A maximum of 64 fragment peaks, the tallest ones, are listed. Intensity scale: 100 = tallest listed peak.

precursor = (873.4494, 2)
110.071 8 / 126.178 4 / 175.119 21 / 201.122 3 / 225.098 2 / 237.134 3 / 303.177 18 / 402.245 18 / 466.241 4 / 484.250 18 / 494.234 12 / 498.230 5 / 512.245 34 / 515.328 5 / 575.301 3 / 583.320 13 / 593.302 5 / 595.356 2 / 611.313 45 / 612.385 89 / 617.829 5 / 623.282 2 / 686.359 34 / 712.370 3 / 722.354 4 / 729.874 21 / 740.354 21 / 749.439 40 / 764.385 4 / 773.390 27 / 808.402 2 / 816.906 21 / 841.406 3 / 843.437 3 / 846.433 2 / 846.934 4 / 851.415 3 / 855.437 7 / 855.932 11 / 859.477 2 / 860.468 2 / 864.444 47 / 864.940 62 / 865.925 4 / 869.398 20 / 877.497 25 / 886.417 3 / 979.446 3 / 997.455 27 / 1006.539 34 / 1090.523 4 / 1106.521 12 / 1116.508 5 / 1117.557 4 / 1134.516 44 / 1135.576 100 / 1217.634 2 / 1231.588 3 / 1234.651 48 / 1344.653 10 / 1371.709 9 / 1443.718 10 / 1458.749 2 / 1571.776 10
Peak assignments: Imm-H (110.071) | y1 (175.119) | b2 (201.122) | internal-SH (225.098) | internal-HV (237.134) | y2 (303.177) | y3 (402.245) | a5 (484.250) | b5-H2O (494.234) | b5 (512.245) | y4 (515.328) | a6 (583.320) | b6-H2O (593.302) | y5-NH3 (595.356) | b6 (611.313) | y5 (612.385) | y10++ (617.829) | y11++ (686.359) | y12++ (729.874) | b7 (740.354) | y6 (749.439) | y13-H2O++ (764.385) | y13++ (773.390) | y14++ (816.906) | a8 (841.406) | y7-NH3 (860.468) | prec-H2O++ (864.444) | prec-NH3++ (864.940) | b8 (869.398) | y7 (877.497) | b9-H2O (979.446) | b9 (997.455) | y8 (1006.539) | a10 (1106.521) | b10-H2O (1116.508) | b10 (1134.516) | y9 (1135.576) | y10-NH3 (1217.634) | y10 (1234.651) | b12 (1344.653) | y11 (1371.709) | b13 (1443.718) | y12 (1458.749) | b14 (1571.776)
Top candidate: LSSSHVEEQHPIVQR [99%]
PTMs: none
Mass error: -0.8 ppm
Backbone bonds with an ion: 14 of 14
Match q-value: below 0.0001
Observed mass: 1744.884 Da

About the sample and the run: Proteins were cut into peptides with trypsin. Acquisition: HCD on Orbitrap Exploris 480.